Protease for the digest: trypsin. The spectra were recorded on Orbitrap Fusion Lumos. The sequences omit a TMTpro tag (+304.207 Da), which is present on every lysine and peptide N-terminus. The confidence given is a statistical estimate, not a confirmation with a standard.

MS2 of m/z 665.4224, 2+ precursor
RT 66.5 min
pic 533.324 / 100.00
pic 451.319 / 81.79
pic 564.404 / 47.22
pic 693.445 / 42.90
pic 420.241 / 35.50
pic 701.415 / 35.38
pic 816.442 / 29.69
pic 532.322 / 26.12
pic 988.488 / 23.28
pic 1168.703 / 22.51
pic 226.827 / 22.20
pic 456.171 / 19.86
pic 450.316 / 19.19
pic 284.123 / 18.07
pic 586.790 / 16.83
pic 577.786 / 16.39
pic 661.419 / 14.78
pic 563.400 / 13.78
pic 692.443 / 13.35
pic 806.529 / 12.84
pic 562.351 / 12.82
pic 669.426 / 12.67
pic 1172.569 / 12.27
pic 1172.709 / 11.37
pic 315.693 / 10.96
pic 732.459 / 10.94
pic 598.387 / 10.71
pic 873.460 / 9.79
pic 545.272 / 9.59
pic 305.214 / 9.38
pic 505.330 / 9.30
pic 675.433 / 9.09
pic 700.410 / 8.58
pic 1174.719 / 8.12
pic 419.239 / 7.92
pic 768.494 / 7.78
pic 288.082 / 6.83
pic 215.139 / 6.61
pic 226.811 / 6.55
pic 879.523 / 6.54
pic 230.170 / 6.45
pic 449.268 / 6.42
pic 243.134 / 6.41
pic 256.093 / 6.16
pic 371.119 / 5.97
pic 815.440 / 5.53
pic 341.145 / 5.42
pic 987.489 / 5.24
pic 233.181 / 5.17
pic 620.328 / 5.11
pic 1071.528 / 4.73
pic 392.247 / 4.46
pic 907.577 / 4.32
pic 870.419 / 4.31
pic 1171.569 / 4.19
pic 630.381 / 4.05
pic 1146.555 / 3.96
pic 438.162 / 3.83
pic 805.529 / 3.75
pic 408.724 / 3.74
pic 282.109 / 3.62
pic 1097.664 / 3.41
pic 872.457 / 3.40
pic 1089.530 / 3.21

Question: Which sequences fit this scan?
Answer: SGIVAFK
Conf.: confident, 99%
Close rivals: none close

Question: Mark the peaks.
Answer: 305.214: whole tag | 392.247: b(1) | 449.268: b(2) | 451.319: y(1) | 562.351: b(3) | 598.387: y(2) | 661.419: b(4) | 669.426: y(3) | 732.459: b(5) | 768.494: y(4) | 879.523: b(6)
Probable second peptide in the scan: DIPADGDTTIEIK, charge 3, m/z 666.04; its peaks: 533.324: b(2) | 564.404: y(2) | 630.381: b(3) | 693.445: y(3) | 701.415: b(4) | 806.529: y(4) | 816.442: b(5) | 873.460: b(6) | 907.577: y(5) | 988.488: b(7) | 1089.530: b(8)